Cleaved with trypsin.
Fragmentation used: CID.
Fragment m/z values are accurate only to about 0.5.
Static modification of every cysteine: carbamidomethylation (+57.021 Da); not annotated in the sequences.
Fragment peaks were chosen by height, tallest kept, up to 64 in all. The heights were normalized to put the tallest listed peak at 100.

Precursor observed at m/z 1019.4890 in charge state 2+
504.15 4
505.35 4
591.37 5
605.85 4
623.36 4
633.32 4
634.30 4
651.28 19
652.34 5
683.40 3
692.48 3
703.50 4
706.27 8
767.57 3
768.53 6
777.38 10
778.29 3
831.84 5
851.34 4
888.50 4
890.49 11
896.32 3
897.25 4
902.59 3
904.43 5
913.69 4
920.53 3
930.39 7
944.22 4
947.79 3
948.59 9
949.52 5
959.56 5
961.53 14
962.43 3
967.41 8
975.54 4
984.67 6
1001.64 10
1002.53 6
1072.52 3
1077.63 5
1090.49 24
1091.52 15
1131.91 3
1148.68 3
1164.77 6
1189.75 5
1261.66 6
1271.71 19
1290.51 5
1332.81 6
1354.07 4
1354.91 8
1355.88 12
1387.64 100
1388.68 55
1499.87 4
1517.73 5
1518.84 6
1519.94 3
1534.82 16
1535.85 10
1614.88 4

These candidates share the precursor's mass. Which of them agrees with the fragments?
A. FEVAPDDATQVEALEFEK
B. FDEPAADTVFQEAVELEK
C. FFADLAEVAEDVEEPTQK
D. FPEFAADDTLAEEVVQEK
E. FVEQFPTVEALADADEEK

Answer E: FVEQFPTVEALADADEEK. Matches (b and y ions) = 2 for A, 1 for B, 0 for C, 4 for D and 21 for E.

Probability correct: 0.99
Fragment matches: 591.37 y5, 706.27 y6, 777.38 y7, 890.49 y8, 961.53 y9, 1090.49 y10, 1189.75 y11, 1387.64 y13, 1534.82 y14, 504.15 b4, 651.28 b5, 948.59 b8, 1077.63 b9, 1148.68 b10, 1261.66 b11, 1332.81 b12, 1518.84 b14, 1072.52 y10-18, 1517.73 y14-17, 633.32 b5-18, 930.39 b8-18, 623.36 a5, 920.53 a8, 652.34 b5 13C, 778.29 y7 13C, 949.52 b8 13C, 962.43 y9 13C, 1091.52 y10 13C, 1388.68 y13 13C, 1519.94 b14 13C, 1535.85 y14 13C